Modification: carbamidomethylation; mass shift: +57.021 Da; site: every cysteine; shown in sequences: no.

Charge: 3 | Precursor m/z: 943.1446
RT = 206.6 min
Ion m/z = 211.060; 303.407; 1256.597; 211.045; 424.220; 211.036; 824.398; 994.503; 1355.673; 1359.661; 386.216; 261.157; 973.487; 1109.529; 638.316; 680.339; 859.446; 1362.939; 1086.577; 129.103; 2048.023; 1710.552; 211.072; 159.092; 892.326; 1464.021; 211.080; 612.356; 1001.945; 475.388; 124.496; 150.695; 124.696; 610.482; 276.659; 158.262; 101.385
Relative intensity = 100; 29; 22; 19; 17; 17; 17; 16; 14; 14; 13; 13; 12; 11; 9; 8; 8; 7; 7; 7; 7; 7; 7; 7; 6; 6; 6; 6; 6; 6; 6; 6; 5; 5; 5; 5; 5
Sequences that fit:
1. RGATPYGGVNLTDGIVFDGLWDVYNK, very high, 99%
Mods: none
Molecular formula: C129H191N33O39
Theoretical neutral mass: 2826.3977 Da
Mass error: +5.0 ppm
Intensity explained: 42%
Protein's organism: Drosophila melanogaster
Stretches of unproven order: R1-T4, P5-V9, T12-G14, G19-L20, D22-V23, N25-K26
Matched peaks: y10 at 1256.597, y3 at 424.220, y6 at 824.398, y8 at 994.503, y11 at 1355.673, b14 at 1359.661, b4 at 386.216, y2 at 261.157, b10 at 973.487, y9 at 1109.529, y5 at 638.316, b14++ at 680.339, b9 at 859.446, b11 at 1086.577, y1-H2O at 129.103, imm. W at 159.092

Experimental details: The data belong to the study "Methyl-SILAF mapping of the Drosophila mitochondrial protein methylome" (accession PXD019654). Derived from Drosophila melanogaster. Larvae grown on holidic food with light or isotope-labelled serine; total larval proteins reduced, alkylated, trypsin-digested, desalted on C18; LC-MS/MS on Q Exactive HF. Digestion: trypsin. Frag. method: HCD.